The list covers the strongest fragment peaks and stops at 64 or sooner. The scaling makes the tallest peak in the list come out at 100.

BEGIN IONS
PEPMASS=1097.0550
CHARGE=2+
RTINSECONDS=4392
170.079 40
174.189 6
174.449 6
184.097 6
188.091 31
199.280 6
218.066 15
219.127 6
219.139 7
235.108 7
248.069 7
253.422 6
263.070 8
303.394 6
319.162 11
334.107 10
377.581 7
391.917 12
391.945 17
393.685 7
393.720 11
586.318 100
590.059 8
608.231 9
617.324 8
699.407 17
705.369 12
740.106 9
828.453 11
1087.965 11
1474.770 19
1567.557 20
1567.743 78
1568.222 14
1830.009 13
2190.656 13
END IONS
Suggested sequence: YAEQNLGDIVYVELPAVGDK [90%]
Modified residues: none | Formula: C99H153N23O33 | Monoisotopic mass: 2192.1001 Da | Bonds covered: 6 of 19 | Protein match: Glycine cleavage system H protein (A0A3Q0KRX6) | Species: Schistosoma mansoni | Measured neutral mass: 2192.095 Da | Order not fixed by the main ion series: Y1-A2, E3-L6, G7-V12, P15-V17, G18-K20
Assignments: {"b2": 235.11, "y3": 319.16, "y6": 586.32, "y7": 699.41, "y8": 828.45, "y14": 1474.77}

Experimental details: The analysed material came from Schistosoma mansoni. Sample conditions: material: esophageal fragment of adult worm; time: adult, 45 days after mouse infection. Protein digestion was performed with trypsin. Data acquired on Q Exactive HF.